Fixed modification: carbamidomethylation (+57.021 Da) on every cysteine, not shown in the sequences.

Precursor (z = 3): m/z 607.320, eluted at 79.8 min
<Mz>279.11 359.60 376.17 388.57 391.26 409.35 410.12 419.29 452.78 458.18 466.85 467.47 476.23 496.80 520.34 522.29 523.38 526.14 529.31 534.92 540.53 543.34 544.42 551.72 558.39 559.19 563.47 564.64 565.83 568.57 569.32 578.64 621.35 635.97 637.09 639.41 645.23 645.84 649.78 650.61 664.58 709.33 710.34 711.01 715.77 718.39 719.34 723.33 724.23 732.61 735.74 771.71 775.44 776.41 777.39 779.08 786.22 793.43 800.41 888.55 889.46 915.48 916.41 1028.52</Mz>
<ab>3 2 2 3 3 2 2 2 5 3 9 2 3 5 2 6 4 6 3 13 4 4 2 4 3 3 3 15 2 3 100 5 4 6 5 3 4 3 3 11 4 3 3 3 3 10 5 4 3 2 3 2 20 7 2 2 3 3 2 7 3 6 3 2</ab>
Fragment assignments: y4 (522.29) | y5 (621.35) | y6 (718.39) | y7 (775.44) | y8 (888.55) | y14+++ (569.32) | b7++ (466.85) | b13+++ (534.92) | y6 iso1 (719.34) | y7 iso1 (776.41) | y8 iso1 (889.46)
Assignment: DRERVFEIGPVFRAE
Match confidence: firm
Not ruled out: none in contention
Elemental formula: C81H126N24O24
Matched intensity: 50%
Cleavages seen: 7 of 14
Taxon: Schizosaccharomyces pombe
Order not shown by the fragments: R2-E7, F12-R13, A14-E15

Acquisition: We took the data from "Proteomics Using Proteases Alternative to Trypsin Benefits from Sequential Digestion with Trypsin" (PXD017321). Biological source: Schizosaccharomyces pombe OY26. Experimental condition: strain: oy26; material: whole cell lysate; extract: in-gel digest with AspN. Digested with Asp-N. How were the spectra acquired? On LTQ Orbitrap Elite, using CID. Expect fragment mass errors of up to 0.5 m/z.